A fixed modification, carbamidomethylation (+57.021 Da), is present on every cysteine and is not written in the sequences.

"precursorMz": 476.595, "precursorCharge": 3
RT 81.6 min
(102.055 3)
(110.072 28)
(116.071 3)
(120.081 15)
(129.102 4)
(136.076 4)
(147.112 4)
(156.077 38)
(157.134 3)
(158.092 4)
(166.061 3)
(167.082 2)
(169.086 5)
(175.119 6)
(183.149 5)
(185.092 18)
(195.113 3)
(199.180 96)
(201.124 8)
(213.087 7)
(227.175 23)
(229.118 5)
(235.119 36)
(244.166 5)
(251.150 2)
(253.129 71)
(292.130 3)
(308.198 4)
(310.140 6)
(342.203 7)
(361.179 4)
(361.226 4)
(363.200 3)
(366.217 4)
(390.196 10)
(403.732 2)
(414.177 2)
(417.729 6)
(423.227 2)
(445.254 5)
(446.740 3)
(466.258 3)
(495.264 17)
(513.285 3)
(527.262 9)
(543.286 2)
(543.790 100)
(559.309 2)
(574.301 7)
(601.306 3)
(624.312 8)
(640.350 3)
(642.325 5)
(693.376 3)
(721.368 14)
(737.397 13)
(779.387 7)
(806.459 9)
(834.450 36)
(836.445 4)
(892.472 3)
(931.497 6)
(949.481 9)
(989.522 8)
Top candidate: LLDPPLHEFLPH (confidence 99%)
Chemical formula: C69H102N16O17 | Calculated mass: 1426.7609 Da | Intensity explained: 80% | Bond coverage: 10 of 11 | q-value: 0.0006 | Specificity: one end was not made by the enzyme
Peak identities: 102.055: Imm-E, 110.072: Imm-H, 120.081: Imm-F, 156.077: y1, 185.092: int(DP-CO), 195.113: int(PP), 199.180: a2, 201.124: int(LD-CO), 213.087: int(DP), 227.175: b2, 229.118: int(LD), 235.119: y2-H2O, 251.150: int(LH), 253.129: y2, 308.198: int(PPL), 310.140: int(DPP), 342.203: b3, 366.217: y3, 390.196: y6++, 414.177: int(HEF), 423.227: int(LDPP), 445.254: int(PPLH), 446.740: y7++, 495.264: y8++, 513.285: y4, 527.262: int(LHEF), 543.790: y9++, 574.301: int(PPLHE), 601.306: y10++, 624.312: y5-H2O, 642.325: y5, 721.368: int(PPLHEF), 737.397: int(PLHEFL), 779.387: y6, 892.472: y7, 989.522: y8

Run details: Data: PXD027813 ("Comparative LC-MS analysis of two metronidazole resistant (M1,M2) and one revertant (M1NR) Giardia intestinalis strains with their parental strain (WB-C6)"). The sample under study is from Giardia lamblia ATCC 50803. Recorded for this sample: material: trophozoite cells; medium: TYI-S-33; strain: WB-C6; genotype: parental, metronidazole sensitive. The sample was digested using trypsin. Fragmentation by HCD; spectra measured on Q Exactive Plus.